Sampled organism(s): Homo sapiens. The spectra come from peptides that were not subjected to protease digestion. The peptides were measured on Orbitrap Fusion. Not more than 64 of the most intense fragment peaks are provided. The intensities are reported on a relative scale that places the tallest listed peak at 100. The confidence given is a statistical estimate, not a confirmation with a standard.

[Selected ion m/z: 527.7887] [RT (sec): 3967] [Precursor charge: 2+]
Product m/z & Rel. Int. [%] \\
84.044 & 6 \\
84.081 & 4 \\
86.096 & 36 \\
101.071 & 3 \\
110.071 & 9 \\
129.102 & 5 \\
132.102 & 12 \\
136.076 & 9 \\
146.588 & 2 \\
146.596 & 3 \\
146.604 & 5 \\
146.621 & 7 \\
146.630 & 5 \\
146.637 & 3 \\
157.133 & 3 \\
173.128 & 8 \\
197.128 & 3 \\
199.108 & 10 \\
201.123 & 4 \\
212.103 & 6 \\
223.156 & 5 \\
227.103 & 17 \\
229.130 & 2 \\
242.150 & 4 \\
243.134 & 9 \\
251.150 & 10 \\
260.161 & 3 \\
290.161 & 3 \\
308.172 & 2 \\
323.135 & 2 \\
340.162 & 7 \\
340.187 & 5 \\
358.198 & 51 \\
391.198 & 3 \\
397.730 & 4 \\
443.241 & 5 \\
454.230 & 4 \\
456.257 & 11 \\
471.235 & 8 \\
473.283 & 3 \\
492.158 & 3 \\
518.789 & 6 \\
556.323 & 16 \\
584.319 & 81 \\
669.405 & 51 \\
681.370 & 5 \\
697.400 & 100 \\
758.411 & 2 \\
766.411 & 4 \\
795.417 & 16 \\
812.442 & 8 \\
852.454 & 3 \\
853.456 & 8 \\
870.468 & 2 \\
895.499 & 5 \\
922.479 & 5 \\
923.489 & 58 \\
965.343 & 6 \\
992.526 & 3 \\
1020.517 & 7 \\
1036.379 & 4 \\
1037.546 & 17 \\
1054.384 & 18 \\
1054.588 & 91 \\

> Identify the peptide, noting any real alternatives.
HLGYLPNQL
Confidence in the match: 0.99

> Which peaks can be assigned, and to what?
84.044 (imm(Q-NH3)), 86.096 (imm(L/I)), 101.071 (imm(Q)), 110.071 (imm(H)), 132.102 (y1), 136.076 (imm(Y)), 223.156 (a2), 242.150 (y2-H2O), 243.134 (y2-NH3), 251.150 (b2), 260.161 (y2), 290.161 (b3-H2O), 308.172 (b3), 340.162 (internal PNQ), 443.241 (a4), 454.230 (y4-NH3), 471.235 (b4), 556.323 (a5), 584.319 (b5), 681.370 (b6), 795.417 (b7)